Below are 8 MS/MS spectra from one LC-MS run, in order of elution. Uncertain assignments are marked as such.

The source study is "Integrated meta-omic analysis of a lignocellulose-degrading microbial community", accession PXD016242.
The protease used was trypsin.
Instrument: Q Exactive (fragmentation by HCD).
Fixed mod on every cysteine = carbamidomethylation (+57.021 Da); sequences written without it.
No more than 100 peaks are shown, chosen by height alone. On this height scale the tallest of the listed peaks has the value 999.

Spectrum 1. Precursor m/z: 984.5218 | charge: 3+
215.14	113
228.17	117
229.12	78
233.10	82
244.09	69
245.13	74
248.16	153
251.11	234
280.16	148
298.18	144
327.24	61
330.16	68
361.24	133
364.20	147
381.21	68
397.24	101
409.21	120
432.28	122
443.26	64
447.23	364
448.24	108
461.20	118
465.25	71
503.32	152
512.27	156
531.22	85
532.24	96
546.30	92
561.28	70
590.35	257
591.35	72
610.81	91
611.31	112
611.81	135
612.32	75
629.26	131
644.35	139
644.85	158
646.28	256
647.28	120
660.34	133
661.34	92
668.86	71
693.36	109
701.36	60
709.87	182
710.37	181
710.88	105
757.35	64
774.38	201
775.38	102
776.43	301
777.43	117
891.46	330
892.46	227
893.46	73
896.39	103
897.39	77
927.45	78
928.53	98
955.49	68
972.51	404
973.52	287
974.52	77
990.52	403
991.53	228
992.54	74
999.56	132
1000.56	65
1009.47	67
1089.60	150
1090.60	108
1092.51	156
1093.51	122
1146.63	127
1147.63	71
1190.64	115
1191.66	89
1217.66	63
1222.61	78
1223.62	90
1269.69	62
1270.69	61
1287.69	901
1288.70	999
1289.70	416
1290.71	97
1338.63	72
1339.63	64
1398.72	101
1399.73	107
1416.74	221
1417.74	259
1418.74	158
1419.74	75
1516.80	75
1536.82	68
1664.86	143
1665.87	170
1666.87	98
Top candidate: VVKPFTDANPH[Oxidation]ITVEPTVVDWSAALTK (prob. 45%); or VVKPFTDANP[Oxidation]HITVEPTVVDWSAALTK (prob. 30%)
The fragments leave the site open.
Observed mass: 2950.544 Da
Annotation under the best match: 1288.70 = y12 isotope; 1287.69 = y12; 1289.70 = y12 2nd isotope; 972.51 = b9; 990.52 = y9; 891.46 = y8; 776.43 = y7; 973.52 = b9 isotope; 1417.74 = y26-H2O++; 590.35 = y6; 646.28 = int PFTDAN; 251.11 = int PH[Oxidation]; 991.53 = y9 isotope; 892.46 = y8 isotope; 1416.74 = y13; 709.87 = b13-H2O++; 710.37 = b13-H2O++ isotope; 1665.87 = b15 isotope; 644.85 = y12++ isotope; 512.27 = int PTVVD; 248.16 = y2; 503.32 = y5; 1089.60 = y10; 280.16 = int PTV-H2O; 364.20 = int PH[Oxidation]I; 298.18 = int PTV; 1664.86 = b15; 644.35 = y12++; 611.81 = b11++; 361.24 = y3; 432.28 = y4; 647.28 = int PFTDAN isotope; 461.20 = int PFTD; 777.43 = y7 isotope; 228.17 = int VK; 1190.64 = y11; 215.14 = int IT; 693.36 = int PH[Oxidation]ITVE; 1090.60 = y10 isotope; 1399.73 = y13-H2O isotope; 710.88 = b13-H2O++ 2nd isotope; 1398.72 = y13-H2O; 397.24 = int PTVV; 1666.87 = b15 2nd isotope; 1290.71 = y12 3rd isotope; 532.24 = int PFTDA; 1223.62 = b11 isotope; 229.12 = int VE; 1222.61 = b11; 974.52 = b9 2nd isotope; 612.32 = b11++ isotope; 245.13 = int PF; 992.54 = y9 2nd isotope; 893.46 = y8 2nd isotope; 591.35 = y6 isotope; 465.25 = int PH[Oxidation]IT; 330.16 = int TVE; 955.49 = b9-NH3; 1269.69 = y12-H2O; 327.24 = b3; 1270.69 = y12-H2O isotope

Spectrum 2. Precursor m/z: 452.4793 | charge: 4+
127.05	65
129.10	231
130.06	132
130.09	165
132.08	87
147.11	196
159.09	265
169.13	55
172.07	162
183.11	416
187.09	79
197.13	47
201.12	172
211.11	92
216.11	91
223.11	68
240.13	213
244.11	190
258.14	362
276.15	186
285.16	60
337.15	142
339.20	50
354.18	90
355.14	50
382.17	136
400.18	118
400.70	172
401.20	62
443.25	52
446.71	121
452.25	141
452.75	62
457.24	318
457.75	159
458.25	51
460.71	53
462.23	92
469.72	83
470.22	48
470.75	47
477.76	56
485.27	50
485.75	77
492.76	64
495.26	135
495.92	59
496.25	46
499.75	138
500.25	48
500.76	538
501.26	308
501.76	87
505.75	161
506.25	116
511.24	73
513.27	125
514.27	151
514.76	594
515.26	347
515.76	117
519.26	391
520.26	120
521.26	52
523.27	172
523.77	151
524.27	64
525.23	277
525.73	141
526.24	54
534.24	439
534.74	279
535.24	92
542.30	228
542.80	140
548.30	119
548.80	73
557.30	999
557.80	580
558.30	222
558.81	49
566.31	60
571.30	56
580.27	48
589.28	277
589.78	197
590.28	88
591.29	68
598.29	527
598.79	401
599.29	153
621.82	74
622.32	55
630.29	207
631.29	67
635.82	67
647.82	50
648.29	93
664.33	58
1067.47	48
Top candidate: EVGNIVPVISIEGWEK plus a calcium ion in place of two protons (+37.947 Da), site not determined (prob. 90%)
Protein's organism: Coprothermobacter proteolyticus; Observed mass: 1805.888 Da
Annotation: 598.29 = y10++; 598.79 = y10++ isotope; 519.26 = y4; 258.14 = a3; 589.28 = y10-H2O++; 159.09 = W immonium; 129.10 = y1-H2O; 589.78 = y10-H2O++ isotope; 147.11 = y1; 276.15 = y2; 201.12 = a2; 130.09 = y1-NH3; 599.29 = y10++ 2nd isotope; 382.17 = b4-H2O; 495.26 = b5-H2O; 513.27 = b5; 520.26 = y4 isotope; 400.18 = b4; 462.23 = y3; 211.11 = b2-H2O; 590.28 = y10-H2O++ 2nd isotope; 223.11 = y3-NH3++; 285.16 = int GNI; 521.26 = y4 2nd isotope; 485.27 = a5; 647.82 = y11++

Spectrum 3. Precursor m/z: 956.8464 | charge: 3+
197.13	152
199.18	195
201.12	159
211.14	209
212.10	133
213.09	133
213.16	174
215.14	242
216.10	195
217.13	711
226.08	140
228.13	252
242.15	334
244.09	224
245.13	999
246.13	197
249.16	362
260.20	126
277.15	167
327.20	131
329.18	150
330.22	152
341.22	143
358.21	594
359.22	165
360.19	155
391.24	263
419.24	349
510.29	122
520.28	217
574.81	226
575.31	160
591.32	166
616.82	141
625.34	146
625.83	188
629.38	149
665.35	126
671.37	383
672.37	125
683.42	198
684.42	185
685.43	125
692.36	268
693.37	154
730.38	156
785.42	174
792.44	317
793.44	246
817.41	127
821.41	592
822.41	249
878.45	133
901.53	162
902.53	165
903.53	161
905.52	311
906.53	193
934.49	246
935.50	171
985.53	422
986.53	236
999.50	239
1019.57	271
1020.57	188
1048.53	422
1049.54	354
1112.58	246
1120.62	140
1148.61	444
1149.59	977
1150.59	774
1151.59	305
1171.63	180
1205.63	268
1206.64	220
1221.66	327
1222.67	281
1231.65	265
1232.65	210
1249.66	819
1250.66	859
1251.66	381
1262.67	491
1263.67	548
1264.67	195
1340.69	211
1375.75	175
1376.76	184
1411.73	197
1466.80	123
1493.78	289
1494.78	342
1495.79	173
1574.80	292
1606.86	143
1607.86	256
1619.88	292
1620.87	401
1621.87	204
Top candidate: unknown
Observed mass: 2867.517 Da

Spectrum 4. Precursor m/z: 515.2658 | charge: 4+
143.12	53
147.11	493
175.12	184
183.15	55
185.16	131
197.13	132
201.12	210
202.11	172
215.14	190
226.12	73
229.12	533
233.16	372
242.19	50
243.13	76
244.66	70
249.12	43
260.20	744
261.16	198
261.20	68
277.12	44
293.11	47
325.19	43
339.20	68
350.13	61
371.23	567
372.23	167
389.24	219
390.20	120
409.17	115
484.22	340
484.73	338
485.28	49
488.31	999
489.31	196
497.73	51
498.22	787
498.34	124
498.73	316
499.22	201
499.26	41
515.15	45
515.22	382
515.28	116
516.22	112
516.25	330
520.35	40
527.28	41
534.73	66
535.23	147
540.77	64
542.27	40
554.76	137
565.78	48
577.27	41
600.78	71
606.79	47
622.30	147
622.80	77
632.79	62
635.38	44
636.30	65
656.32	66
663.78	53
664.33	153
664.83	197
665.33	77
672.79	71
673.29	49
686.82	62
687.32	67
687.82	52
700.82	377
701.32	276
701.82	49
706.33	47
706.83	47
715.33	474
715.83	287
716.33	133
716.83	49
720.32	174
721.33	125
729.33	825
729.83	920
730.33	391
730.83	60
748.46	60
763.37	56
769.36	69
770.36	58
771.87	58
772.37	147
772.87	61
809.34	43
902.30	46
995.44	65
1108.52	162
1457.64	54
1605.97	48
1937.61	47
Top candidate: LFELEVPEIYEGIVEIK, carrying a potassium ion in place of a proton (+37.956 Da) at an undetermined site (prob. 90%)
Observed mass: 2057.034 Da
Annotation: 488.31 = y4; 260.20 = y2; 371.23 = y3-H2O; 147.11 = y1; 233.16 = a2; 389.24 = y3; 261.16 = b2; 489.31 = y4 isotope; 372.23 = y3-H2O isotope; 1108.52 = b9; 390.20 = b3; 244.66 = y4++; 769.36 = b6; 261.20 = y2 isotope; 995.44 = b8; 350.13 = int YEG; 770.36 = b6 isotope; 242.19 = y2-H2O

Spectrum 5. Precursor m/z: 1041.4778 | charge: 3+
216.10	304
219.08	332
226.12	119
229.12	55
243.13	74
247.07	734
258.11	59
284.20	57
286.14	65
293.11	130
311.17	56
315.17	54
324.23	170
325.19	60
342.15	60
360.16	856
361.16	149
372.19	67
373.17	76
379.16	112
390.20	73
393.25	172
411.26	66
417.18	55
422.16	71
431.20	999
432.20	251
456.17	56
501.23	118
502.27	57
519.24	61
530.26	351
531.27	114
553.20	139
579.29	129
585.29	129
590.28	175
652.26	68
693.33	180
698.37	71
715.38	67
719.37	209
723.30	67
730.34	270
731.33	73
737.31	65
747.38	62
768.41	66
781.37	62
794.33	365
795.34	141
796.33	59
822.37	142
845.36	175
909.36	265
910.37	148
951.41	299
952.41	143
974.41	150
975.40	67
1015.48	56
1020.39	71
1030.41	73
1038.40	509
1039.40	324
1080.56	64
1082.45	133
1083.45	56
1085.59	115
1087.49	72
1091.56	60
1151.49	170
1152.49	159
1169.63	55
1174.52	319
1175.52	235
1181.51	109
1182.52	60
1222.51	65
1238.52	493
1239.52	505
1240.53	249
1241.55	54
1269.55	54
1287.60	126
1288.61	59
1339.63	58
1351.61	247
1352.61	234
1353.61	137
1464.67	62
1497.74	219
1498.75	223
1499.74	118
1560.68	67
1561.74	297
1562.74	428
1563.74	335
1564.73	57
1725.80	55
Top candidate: DMLAVYEEMVSQYPIISIEDGM[Oxidation]AEQDK selected as M+2 (prob. 98%)
Molecular formula: C134H210N30O49S3; Matched intensity: 85%; Protein's organism: Coprothermobacter proteolyticus; Observed mass: 3121.412 Da (M+2 peak)
Annotation: 431.20 = b4; 360.16 = b3; 247.07 = b2; 1038.40 = y9; 1239.52 = y11 isotope; 1238.52 = y11; 1562.74 = y14 isotope; 794.33 = y7; 530.26 = b5; 1563.74 = y14 2nd isotope; 219.08 = a2; 1039.40 = y9 isotope; 1174.52 = y11-CH4SO; 216.10 = int SQ; 951.41 = b8; 1561.74 = y14; 730.34 = y7-CH4SO; 909.36 = y8; 432.20 = b4 isotope; 1240.53 = y11 2nd isotope; 1351.61 = y12; 1175.52 = y11-CH4SO isotope; 1352.61 = y12 isotope; 1498.75 = y14-CH4SO isotope; 1497.74 = y14-CH4SO; 693.33 = b6; 590.28 = y5; 845.36 = y8-CH4SO; 1151.49 = y10; 324.23 = int PII; 1152.49 = y10 isotope; 974.41 = y9-CH4SO; 361.16 = b3 isotope; 910.37 = y8 isotope; 952.41 = b8 isotope; 822.37 = b7; 795.34 = y7 isotope; 553.20 = int YEEM; 1353.61 = y12 2nd isotope; 1082.45 = b9; 293.11 = int YE; 1287.60 = y12-CH4SO; 501.23 = y4-H2O; 531.27 = b5 isotope; 379.16 = int SQY; 1181.51 = b10; 373.17 = y3-NH3; 243.13 = int IE; 390.20 = y3; 1087.49 = y10-CH4SO; 422.16 = int YEE; 1020.39 = y9-H2O; 975.40 = y9-CH4SO isotope; 372.19 = y3-H2O; 411.26 = int PIIS; 737.31 = y6; 781.37 = y14++; 1464.67 = y13; 519.24 = y4; 342.15 = b3-H2O; 1182.52 = b10 isotope; 1288.61 = y12-CH4SO isotope; 258.11 = int EQ; 796.33 = y7 2nd isotope; 502.27 = a5; 1564.73 = y14 3rd isotope; 284.20 = int LAV; 1083.45 = b9 isotope; 315.17 = int VSQ

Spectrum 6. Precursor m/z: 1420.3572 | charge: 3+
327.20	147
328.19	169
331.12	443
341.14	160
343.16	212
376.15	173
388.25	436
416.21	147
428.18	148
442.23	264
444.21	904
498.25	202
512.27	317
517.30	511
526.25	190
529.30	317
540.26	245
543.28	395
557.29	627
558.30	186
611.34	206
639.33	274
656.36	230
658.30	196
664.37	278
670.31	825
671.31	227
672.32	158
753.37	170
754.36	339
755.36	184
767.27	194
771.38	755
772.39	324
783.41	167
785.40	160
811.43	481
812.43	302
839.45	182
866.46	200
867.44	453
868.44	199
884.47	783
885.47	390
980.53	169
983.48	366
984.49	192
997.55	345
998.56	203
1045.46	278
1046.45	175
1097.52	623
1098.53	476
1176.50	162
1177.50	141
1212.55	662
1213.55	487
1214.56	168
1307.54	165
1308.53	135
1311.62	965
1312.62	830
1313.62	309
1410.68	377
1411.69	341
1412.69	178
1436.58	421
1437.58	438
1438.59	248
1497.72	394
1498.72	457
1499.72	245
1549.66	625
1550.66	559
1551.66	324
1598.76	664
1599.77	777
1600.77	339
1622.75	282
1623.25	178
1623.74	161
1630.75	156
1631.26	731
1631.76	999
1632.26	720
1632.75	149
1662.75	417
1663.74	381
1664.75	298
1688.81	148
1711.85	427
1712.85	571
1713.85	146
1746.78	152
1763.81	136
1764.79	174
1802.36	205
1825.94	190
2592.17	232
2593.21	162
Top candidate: ITDNLVDIIPQDSN[Deamidated]KPYDMMEIITSVVDNGDFFEIQK selected as M+1 (prob. 80%); or ITDNLVDIIPQ[Deamidated]DSNKPYDMMEIITSVVDNGDFFEIQK selected as M+1 (prob. 5%)
Protein's organism: Acetivibrio thermocellus; Observed mass: 4258.050 Da (M+1 peak)
Annotation under the best match: 1631.76 = y28++ isotope; 1311.62 = y11; 444.21 = b4; 1312.62 = y11 isotope; 884.47 = b8; 1599.77 = y14 isotope; 771.38 = b7; 1631.26 = y28++; 1632.26 = y28++ 2nd isotope; 1598.76 = y14; 1212.55 = y10; 557.29 = b5; 1097.52 = y9; 1712.85 = y15 isotope; 517.30 = y4; 1213.55 = y10 isotope; 811.43 = y6; 1098.53 = y9 isotope; 1498.72 = y13 isotope; 867.44 = b8-NH3; 331.12 = int TDN; 388.25 = y3; 1711.85 = y15; 1497.72 = y13; 885.47 = b8 isotope; 1410.68 = y12; 983.48 = y8; 997.55 = b9; 1411.69 = y12 isotope; 1600.77 = y14 2nd isotope; 754.36 = b7-NH3; 772.39 = b7 isotope; 529.30 = a5; 1313.62 = y11 2nd isotope; 812.43 = y6 isotope; 664.37 = y5; 639.33 = b6-NH3; 442.23 = int DNLV; 540.26 = b5-NH3; 1499.72 = y13 2nd isotope; 656.36 = b6; 343.16 = int DNL; 998.56 = b9 isotope; 866.46 = b8-H2O; 868.44 = b8-NH3 isotope; 767.27 = int PYDMME; 984.49 = y8 isotope; 558.30 = b5 isotope; 755.36 = b7-NH3 isotope; 1412.69 = y12 2nd isotope; 376.15 = int PYD; 753.37 = b7-H2O; 328.19 = int LVD; 980.53 = b9-NH3; 1214.56 = y10 2nd isotope; 341.14 = int PQD; 1632.75 = y28++ 3rd isotope; 428.18 = int PQDS; 327.20 = int NLV; 416.21 = a4; 1713.85 = y15 2nd isotope

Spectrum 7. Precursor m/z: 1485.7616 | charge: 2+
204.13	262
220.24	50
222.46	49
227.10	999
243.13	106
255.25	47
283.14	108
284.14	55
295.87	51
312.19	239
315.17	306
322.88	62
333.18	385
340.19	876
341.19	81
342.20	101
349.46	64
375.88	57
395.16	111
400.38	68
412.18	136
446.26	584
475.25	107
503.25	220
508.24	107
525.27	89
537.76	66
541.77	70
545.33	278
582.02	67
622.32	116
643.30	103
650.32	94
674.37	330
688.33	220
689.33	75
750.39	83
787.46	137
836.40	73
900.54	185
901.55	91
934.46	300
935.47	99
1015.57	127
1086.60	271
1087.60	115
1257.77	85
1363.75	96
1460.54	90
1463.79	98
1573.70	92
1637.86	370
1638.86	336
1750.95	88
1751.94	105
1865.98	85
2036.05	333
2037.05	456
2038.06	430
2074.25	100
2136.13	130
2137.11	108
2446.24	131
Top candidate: NAPEIYFVGNN[Deamidated]ISSTYIADLLEVIEGK (prob. 70%); or NAPEIYFVGN[Deamidated]NISSTYIADLLEVIEGK (prob. 20%); or NAPEIYFVGNNISSTYIADLLEVIEGK selected as M+1 (prob. 5%)
Protein's organism: Acetivibrio thermocellus; Observed mass: 2969.509 Da
Annotation under the best match: 227.10 = int PE; 340.19 = int PEI; 446.26 = y4; 2037.05 = y19; 2038.06 = y19 isotope; 333.18 = y3; 1637.86 = y15; 1638.86 = y15 isotope; 674.37 = y6; 315.17 = y3-H2O; 934.46 = b8; 545.33 = y5; 1086.60 = y10; 204.13 = y2; 688.33 = b6; 900.54 = y8; 787.46 = y7; 412.18 = b4; 2446.24 = y22; 2136.13 = y20; 1015.57 = y9; 1087.60 = y10 isotope; 395.16 = b4-NH3; 283.14 = b3; 2137.11 = y20 isotope; 508.24 = b5-NH3; 243.13 = int EI; 342.20 = int DLL; 935.47 = b8 isotope; 1463.79 = y13; 650.32 = int PEIYF; 901.55 = y8 isotope; 525.27 = b5; 1750.95 = y16; 1865.98 = y17; 341.19 = int PEI isotope; 689.33 = b6 isotope

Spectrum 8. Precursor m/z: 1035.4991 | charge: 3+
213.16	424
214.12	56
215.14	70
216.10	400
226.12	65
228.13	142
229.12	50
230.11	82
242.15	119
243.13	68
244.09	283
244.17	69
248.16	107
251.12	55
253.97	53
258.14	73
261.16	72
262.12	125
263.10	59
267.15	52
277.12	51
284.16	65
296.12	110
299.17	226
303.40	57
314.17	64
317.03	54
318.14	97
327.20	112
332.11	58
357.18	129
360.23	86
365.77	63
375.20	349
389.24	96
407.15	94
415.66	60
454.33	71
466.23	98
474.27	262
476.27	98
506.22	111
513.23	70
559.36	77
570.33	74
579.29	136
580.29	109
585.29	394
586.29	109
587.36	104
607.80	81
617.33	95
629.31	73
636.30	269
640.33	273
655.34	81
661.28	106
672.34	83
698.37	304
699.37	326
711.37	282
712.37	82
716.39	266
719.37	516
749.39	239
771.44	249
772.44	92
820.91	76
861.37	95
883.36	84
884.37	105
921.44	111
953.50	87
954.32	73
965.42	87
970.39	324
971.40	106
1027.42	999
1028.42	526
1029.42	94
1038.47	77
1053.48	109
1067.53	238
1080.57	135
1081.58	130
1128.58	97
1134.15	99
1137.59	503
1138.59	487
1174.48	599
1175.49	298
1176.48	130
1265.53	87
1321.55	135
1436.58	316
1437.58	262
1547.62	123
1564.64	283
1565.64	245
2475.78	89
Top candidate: VLFNIEPESVLNALQDFFGSSCCSLEK selected as M+1 (prob. 90%); or VLFNIEPESVLN[Deamidated]ALQDFFGSSCCSLEK (prob. 5%)
The extra dalton could be deamidation or an isotope peak.
Molecular formula: C137H211N33O45S2; Matched intensity: 48%; Protein's organism: Acetivibrio thermocellus; Observed mass: 3103.475 Da (M+1 peak)
Annotation under the best match: 1027.42 = y9; 1174.48 = y10; 1028.42 = y9 isotope; 213.16 = b2; 375.20 = int LFN; 699.37 = b6-NH3; 970.39 = y8; 1436.58 = y12; 1175.49 = y10 isotope; 1564.64 = y13; 640.33 = int PESVLN; 636.30 = y5; 716.39 = b6; 474.27 = b4; 1437.58 = y12 isotope; 1565.64 = y13 isotope; 299.17 = int LNA; 1321.55 = y11; 1176.48 = y10 2nd isotope; 357.18 = int NIE; 1547.62 = y13-NH3; 327.20 = int VLN; 661.28 = y11++; 971.40 = y8 isotope; 884.37 = y7 isotope; 587.36 = b5; 476.27 = y4; 389.24 = y3; 1029.42 = y9 2nd isotope; 360.23 = b3; 883.36 = y7; 559.36 = a5; 570.33 = b5-NH3; 258.14 = y2-H2O